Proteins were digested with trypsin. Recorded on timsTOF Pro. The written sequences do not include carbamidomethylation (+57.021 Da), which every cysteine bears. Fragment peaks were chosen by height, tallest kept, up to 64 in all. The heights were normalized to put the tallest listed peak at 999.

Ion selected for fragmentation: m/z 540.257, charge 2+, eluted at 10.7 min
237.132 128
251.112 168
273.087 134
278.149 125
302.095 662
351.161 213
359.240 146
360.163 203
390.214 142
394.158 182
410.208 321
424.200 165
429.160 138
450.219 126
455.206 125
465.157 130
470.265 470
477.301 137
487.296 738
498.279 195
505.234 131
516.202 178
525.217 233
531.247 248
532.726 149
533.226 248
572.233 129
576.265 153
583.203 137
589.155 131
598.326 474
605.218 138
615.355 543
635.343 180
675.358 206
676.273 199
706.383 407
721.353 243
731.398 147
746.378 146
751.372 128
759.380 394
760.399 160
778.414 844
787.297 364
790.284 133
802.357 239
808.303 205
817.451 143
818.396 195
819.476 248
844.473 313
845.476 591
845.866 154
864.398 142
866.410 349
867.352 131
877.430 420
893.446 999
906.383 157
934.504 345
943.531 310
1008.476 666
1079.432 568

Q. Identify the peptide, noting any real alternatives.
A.
1. ADDYQQALR | 99%

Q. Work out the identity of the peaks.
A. 359.240 -> y3; 487.296 -> y4; 615.355 -> y5; 778.414 -> y6; 893.446 -> y7; 1008.476 -> y8; 302.095 -> b3; 465.157 -> b4; 470.265 -> y4-NH3; 598.326 -> y5-NH3; 531.247 -> prec-H2O++

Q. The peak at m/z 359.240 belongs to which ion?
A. m/z 359.240 represents y3, namely the last 3 residues (ALR), charge 1+.